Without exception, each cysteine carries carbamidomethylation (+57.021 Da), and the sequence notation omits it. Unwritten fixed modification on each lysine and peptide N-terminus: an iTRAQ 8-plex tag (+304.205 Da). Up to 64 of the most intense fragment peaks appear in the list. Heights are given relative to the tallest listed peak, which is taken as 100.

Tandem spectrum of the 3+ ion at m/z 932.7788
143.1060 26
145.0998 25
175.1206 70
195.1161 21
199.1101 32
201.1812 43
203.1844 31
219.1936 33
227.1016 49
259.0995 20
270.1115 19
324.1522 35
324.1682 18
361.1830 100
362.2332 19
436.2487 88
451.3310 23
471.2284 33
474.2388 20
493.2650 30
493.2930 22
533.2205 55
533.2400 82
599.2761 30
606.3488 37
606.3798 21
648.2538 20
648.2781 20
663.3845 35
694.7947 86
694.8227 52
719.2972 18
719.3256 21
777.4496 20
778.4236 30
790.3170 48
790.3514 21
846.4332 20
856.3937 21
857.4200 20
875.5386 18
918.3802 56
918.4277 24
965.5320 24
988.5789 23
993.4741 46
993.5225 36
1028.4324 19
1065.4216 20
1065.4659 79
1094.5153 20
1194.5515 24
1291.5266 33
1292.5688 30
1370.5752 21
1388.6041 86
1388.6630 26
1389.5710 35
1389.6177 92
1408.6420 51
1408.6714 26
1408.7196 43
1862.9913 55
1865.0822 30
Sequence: MGLGNSETQGEPPEFGAAADGDADR [almost certain, 99%]
Elemental formula: C108[13C]7H178N33[15N]O45S
Protein: phosphoglucomutase (alpha-D-glucose-1,6-bisphosphate-dependent) (Ahy_A05g022320, A0A444Z2W0)
Location: 281-305
Organism: Arachis hypogaea
Precursor neutral mass: 2795.315 Da
Peaks accounted for:
| m/z | ion |
|---|---|
| 175.1206 | y1 |
| 361.1830 | y3 |
| 533.2400 | y5 |
| 648.2538 | y6 |
| 719.2972 | y7 |
| 790.3170 | y8 |
| 918.3802 | y10 |
| 1065.4659 | y11 |
| 1388.6041 | y14 |
| 694.7947 | y14^2+ |
| 436.2487 | b1 |
| 493.2650 | b2 |
| 606.3488 | b3 |
| 663.3845 | b4 |
| 1408.6714 | b11 |
| 1370.5752 | y14-H2O |
| 846.4332 | b6-H2O |
| 324.1522 | int(EPP) |
| 1389.6177 | y14 iso1 |

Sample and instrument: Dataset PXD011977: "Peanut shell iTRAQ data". The sample was sourced from Arachis hypogaea. Conditions of this sample: run type: fraction series; material: shell; extract: high-pH reversed-phase peptide fraction; itraq channels: mixed treatment conditions. Protease: trypsin. Acquisition instrument: TripleTOF 5600.